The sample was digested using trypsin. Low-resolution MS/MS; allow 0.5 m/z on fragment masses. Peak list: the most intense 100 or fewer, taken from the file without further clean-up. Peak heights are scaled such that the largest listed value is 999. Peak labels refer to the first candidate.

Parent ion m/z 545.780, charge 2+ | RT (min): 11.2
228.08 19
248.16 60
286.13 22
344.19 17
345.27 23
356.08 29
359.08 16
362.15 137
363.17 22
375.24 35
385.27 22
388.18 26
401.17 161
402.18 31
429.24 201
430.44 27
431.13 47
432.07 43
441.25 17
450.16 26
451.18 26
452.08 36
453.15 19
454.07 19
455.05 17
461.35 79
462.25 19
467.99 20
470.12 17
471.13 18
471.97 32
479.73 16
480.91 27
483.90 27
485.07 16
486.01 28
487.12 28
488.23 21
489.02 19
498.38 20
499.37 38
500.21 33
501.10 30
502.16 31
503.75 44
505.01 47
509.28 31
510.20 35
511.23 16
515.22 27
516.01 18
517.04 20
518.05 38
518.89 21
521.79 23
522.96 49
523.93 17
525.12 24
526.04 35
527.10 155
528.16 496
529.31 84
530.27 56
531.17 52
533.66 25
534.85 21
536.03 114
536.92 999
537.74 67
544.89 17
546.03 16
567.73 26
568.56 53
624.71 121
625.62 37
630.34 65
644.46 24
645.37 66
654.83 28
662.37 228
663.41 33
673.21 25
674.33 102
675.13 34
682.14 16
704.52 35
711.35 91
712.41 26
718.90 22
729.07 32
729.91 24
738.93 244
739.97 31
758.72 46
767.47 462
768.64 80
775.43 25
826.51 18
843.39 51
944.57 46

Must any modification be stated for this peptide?
Yes. To report: cyclisation to pyroglutamate on the N-terminus.

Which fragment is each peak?
ion	m/z
y2	248.16
y3	362.15
y3+i	363.17
a4	401.17
b4	429.24
b4+i	430.44
y4	461.35
y4+i	462.25
parent-H2O^2	536.92
b6	630.34
y6-H2O	644.46
y6-NH3	645.37
y6	662.37
y6+i	663.41
b7-H2O	711.35
y7	775.43
b8	843.39
b9	944.57

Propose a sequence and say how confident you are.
{"[Gln->pyro-Glu]-QGFLNSVNTK": "99%"}

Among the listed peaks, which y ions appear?
y2, y3, y4, y6 and y7.